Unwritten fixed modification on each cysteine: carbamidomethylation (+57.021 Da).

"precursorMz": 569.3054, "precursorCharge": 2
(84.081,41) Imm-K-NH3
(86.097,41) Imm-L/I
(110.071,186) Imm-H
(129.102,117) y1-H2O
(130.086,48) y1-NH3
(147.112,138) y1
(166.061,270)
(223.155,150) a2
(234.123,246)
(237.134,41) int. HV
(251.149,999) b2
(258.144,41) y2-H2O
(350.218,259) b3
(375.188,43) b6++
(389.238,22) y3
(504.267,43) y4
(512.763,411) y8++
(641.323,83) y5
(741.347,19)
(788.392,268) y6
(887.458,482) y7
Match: LHVFHDLEK
Assignment confidence: very high, 99%
Modifications: none
Formula: C53H80N14O14
Calculated monoisotopic mass: 1136.5978 Da
Intensity explained: 86%
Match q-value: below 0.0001
Measured neutral mass: 1136.596 Da
Order taken from the database: L7-E8

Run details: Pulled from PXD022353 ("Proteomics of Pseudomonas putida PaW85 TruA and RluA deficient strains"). The analysed material came from Pseudomonas putida KT2440. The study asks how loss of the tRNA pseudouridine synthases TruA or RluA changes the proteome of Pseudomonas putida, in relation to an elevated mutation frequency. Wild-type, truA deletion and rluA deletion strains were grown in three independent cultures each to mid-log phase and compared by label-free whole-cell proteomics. Sample details: strain: PaW85 (KT2440 isogenic); material: whole cells; genotype: truA deletion; medium: M9 glucose + casamino acids; time: mid-log phase. Enzymatic digestion was performed using trypsin. What were the spectra measured on? LTQ Orbitrap XL.